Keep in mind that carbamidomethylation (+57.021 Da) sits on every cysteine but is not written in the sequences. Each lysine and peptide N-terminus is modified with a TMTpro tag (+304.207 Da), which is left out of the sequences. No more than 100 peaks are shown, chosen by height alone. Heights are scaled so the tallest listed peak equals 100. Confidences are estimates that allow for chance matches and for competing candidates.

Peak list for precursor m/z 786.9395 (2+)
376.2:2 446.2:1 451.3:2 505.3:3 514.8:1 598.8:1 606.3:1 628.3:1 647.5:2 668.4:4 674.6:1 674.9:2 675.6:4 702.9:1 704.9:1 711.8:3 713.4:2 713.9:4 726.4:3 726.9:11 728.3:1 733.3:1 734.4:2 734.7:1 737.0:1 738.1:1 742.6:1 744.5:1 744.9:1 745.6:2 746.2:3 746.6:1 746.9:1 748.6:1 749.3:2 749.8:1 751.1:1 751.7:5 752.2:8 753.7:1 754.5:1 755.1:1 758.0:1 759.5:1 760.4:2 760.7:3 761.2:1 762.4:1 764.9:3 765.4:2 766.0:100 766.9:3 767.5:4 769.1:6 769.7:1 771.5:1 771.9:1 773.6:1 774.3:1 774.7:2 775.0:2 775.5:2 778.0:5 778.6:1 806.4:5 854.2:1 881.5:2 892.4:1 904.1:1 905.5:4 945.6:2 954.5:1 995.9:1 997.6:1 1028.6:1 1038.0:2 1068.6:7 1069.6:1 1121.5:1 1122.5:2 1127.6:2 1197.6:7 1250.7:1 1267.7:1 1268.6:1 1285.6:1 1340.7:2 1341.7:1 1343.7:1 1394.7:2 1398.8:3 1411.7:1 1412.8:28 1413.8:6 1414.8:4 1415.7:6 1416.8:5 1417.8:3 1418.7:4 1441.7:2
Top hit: AEYVGGFVSAIR (90%)
Elemental formula: C66[13C]7H114N16[15N]2O20 | Explained intensity: 12% | Bonds covered: 6 of 11 | Source protein: Dolichol-phosphate mannosyltransferase in lipid-linked oligosaccharide synthesis cluster (KY5_0150c, A0A291Q0Y8) | Protein positions: 245-256 | Specificity: one end was not made by the enzyme
Interpreted peaks:
y11: 1197.6
y10: 1068.6
p-H2O++: 778.0
b3: 668.4
b4: 767.5
y9: 905.5
b11: 1398.8
b2: 505.3
b1: 376.2
b6: 881.5
y10 M+1: 1069.6

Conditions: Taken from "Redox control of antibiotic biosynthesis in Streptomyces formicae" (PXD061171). The sample comes from Streptomyces formicae. Experimental condition: material: whole-cell biomass; medium: SFM agar; time: 5 days growth. The proteins were cleaved with trypsin. Fragmentation by CID; spectra measured on Orbitrap Eclipse. MS2 resolution: low (0.5 m/z tolerance).